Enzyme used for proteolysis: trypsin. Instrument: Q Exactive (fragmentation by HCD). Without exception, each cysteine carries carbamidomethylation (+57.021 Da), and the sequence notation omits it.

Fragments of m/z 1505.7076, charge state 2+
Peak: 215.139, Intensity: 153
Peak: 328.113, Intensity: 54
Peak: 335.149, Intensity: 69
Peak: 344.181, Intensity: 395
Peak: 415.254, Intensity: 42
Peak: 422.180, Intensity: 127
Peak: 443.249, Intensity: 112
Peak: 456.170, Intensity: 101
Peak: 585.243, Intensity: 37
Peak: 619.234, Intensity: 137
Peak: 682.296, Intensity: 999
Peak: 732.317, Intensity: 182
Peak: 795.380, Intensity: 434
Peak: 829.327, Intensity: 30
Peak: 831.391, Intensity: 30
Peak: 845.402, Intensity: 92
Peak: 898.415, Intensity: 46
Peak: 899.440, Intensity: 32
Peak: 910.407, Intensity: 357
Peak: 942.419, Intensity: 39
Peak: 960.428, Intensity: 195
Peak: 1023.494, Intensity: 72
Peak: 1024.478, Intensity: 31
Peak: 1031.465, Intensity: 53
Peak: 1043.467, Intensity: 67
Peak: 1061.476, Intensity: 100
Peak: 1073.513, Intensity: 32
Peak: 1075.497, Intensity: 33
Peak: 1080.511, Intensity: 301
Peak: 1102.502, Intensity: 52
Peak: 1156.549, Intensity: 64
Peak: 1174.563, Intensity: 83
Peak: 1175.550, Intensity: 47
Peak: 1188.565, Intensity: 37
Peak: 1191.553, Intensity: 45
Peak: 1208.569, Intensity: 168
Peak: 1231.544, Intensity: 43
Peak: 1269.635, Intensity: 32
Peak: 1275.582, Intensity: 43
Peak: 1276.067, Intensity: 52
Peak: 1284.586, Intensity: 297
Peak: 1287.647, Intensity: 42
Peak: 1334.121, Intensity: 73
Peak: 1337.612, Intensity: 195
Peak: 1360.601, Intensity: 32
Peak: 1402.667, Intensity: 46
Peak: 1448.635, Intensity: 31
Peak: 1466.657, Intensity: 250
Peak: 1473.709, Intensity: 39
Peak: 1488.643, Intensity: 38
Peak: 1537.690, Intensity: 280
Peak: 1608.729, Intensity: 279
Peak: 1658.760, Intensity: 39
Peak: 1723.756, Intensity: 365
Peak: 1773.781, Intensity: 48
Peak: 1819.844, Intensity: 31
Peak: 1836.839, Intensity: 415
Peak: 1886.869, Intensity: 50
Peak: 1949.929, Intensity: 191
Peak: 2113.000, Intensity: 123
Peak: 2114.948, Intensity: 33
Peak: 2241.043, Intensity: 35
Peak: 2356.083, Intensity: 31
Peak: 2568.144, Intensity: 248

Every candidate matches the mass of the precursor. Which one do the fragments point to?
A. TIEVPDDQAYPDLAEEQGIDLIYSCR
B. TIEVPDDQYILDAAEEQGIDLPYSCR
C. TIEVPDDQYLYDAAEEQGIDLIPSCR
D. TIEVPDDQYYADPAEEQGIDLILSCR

Option B, TIEVPDDQYILDAAEEQGIDLPYSCR. Count of matched b and y ions: 13 for A, 31 for B, 19 for C and 14 for D.

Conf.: 0.99
Ions assigned: y5 682.296; y6 795.380; y16 1836.839; b3 344.181; y15 1723.756; y7 910.407; y9 1080.511; y22^2 1284.586; y13 1537.690; y14 1608.729; y12 1466.657; y22 2568.144; y11 1337.612; y17 1949.929; int PDDQYI 732.317; y10 1208.569; b2 215.139; int PDDQY 619.234; y3 422.180; y18 2113.000; b4 443.249; int PDDQ 456.170; b9 1061.476; b10 1174.563; y23^2 1334.121; y8 1023.494; y2 335.149; b9-H2O 1043.467; b10-H2O 1156.549; int PDD 328.113; y22-NH3^2 1276.067; b8 898.415; b12 1402.667; y10-NH3 1191.553; y22-H2O^2 1275.582; a4 415.254; b11 1287.647; b13 1473.709; y4 585.243; y19 2241.043; b11-H2O 1269.635; y20 2356.083; y12-H2O 1448.635